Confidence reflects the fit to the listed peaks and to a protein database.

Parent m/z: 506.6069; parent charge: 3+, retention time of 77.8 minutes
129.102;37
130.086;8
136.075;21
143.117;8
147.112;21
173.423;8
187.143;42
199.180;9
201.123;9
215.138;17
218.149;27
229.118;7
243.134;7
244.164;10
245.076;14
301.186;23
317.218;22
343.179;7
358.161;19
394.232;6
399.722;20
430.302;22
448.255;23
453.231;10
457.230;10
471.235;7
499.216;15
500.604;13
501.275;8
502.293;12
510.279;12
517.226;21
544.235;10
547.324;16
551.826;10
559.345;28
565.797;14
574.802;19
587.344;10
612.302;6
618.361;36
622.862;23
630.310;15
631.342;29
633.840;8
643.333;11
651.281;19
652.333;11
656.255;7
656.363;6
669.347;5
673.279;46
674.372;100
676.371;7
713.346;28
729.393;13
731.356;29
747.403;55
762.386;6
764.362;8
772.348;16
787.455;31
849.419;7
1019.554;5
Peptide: TLKDN(+0.98)GTLDEIVAK, 95%
Mods: deamidation on N5; Chemical formula: C65H112N16O25; Matched intensity: 49%; Cleavages seen: 9 of 13; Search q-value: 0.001; Species: Enterocloster hominis; Observed mass: 1516.799 Da; Residues whose order the peaks leave open: T1-L2, K3-G6
Ions assigned: {"674.372": "y6", "187.143": "a2", "129.102": "y1-H2O", "787.455": "y7", "731.356": "b7", "559.345": "y5", "713.346": "b7-H2O", "218.149": "y2", "430.302": "y4", "317.218": "y3", "147.112": "y1", "358.161": "LDE internal", "215.138": "b2", "630.310": "b6", "245.076": "DE internal", "500.604": "parent-H2O 3+", "643.333": "y12-H2O 2+", "652.333": "y12 2+", "457.230": "DEIV internal", "201.123": "y2-NH3", "130.086": "y1-NH3", "229.118": "LD internal", "243.134": "EI internal", "471.235": "b9-H2O 2+", "394.232": "y7 2+", "612.302": "b6-H2O", "656.363": "y6-H2O"}

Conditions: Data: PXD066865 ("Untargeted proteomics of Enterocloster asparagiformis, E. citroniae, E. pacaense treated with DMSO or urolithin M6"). The sample: material: cell lysate; treatment: vehicle (DMSO); time: 4 h. The digest was prepared with trypsin. MS/MS acquired on Orbitrap Fusion.